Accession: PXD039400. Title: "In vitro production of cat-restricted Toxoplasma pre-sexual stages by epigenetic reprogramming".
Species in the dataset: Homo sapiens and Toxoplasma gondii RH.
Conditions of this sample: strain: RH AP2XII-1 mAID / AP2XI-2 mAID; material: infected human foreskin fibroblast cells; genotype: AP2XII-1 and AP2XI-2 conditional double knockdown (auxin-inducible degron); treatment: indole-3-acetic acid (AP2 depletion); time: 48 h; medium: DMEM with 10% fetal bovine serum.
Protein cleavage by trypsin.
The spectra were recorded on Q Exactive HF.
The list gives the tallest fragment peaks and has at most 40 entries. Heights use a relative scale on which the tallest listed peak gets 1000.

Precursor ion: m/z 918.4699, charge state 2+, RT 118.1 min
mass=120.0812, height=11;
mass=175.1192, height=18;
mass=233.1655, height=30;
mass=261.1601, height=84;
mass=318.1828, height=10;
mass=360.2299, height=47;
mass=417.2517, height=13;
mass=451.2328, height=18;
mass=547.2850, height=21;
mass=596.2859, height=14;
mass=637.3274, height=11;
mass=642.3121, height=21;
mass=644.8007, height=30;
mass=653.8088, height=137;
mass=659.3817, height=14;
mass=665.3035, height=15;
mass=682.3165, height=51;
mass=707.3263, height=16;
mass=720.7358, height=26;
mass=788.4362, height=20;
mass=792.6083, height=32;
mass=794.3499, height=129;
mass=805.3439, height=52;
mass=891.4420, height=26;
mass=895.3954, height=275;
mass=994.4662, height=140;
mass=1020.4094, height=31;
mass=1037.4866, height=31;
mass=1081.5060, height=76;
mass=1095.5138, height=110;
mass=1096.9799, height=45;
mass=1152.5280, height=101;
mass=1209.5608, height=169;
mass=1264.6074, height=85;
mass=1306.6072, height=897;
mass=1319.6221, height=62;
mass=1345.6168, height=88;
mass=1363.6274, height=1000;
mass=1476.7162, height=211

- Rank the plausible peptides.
  1. LFVLGPGGTVTSC[Carbamidomethyl]STPSR (99%)

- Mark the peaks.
  175.1192 y1, 547.2850 y5, 794.3499 y7, 895.3954 y8, 994.4662 y9, 1095.5138 y10, 1152.5280 y11, 1209.5608 y12, 1306.6072 y13, 653.8088 y13(2+), 1363.6274 y14, 682.3165 y14(2+), 1476.7162 y15, 261.1601 b2, 360.2299 b3, 644.8007 y13-H2O(2+), 1345.6168 y14-H2O, 233.1655 a2, 417.2517 int FVLG, 120.0812 Imm-F

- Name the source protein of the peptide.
  Exportin-T (BN1205_031050, A0A0F7V3S1, Toxoplasma gondii), residues 1405 to 1422 (not unique: other genes encoding it, 1).

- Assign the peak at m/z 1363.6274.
  At m/z 1363.6274: y14, corresponding to the last 14 residues (GPGGTVTSCSTPSR), charge 1+.

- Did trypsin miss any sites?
  There are none.